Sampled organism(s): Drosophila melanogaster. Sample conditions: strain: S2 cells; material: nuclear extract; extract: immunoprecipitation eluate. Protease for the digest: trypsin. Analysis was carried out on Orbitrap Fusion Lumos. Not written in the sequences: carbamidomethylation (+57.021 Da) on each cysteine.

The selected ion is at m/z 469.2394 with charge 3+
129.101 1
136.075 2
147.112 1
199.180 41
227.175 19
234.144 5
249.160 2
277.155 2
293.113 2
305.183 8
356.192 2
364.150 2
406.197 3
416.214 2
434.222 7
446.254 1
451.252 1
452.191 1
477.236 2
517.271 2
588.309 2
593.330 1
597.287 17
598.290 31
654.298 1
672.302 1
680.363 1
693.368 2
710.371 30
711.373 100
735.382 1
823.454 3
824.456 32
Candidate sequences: {"KM(ox)LYSSSFDALK": 0.90}
Chemical formula: C63H100N14O20S | Calculated monoisotopic mass: 1404.6959 Da | Precursor mass error: +0.3 ppm | Matched intensity: 2% | Protein match: Cofilin/actin-depolymerizing factor homolog (tsr, P45594) | Position in protein: 104-115 | Measured neutral mass: 1404.696 Da
What each peak is:
- 147.112: y1
- 446.254: y4
- 593.330: y5
- 680.363: y6
- 129.101: y1-H2O
- 136.075: immonium Y